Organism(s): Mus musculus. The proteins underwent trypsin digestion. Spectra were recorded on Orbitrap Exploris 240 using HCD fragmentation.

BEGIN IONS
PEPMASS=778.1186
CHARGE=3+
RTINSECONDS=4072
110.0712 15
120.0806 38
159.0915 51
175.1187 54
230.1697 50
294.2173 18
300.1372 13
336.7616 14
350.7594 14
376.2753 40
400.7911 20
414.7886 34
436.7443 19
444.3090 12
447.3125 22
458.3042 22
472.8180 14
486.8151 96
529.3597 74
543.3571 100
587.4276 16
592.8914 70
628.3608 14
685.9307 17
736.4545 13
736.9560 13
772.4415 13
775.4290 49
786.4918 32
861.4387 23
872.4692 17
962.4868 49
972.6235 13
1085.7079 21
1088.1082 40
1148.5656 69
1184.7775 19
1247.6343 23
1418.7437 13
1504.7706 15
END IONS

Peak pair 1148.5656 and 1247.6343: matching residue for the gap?
Taking the difference yields 99.0687, in agreement with valine (V), residue mass 99.0684.

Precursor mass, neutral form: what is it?
2331.334 Da = 3 × (m/z − 1.00728).

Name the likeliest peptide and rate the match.
1. (tmt)-K(tmt)LQSGLVWTNC(cam)WLIR - confident, 99%

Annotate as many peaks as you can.
175.1187 is y1, 861.4387 is y6, 962.4868 is y7, 1148.5656 is y8, 1247.6343 is y9, 1504.7706 is y12, 587.4276 is b1, 294.2173 is b1(2+), 350.7594 is b2(2+), 414.7886 is b3(2+), 458.3042 is b4(2+), 972.6235 is b5, 486.8151 is b5(2+), 1085.7079 is b6, 543.3571 is b6(2+), 1184.7775 is b7, 592.8914 is b7(2+), 685.9307 is b8(2+), 736.4545 is b9(2+), 772.4415 is parent-NH3(3+), 159.0915 is Imm-W, 230.1697 is whole tag, 736.9560 is b9(2+) iso1

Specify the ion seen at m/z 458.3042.
That's b4(2+) at m/z 458.3042, in other words the first 4 residues (KLQS), charge 2+.

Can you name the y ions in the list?
y1, y6, y7, y8, y9 and y12.

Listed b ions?
b1, b2, b3, b4, b5, b6, b7, b8 and b9.

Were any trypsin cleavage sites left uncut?
The number of missed sites is 1: after K1.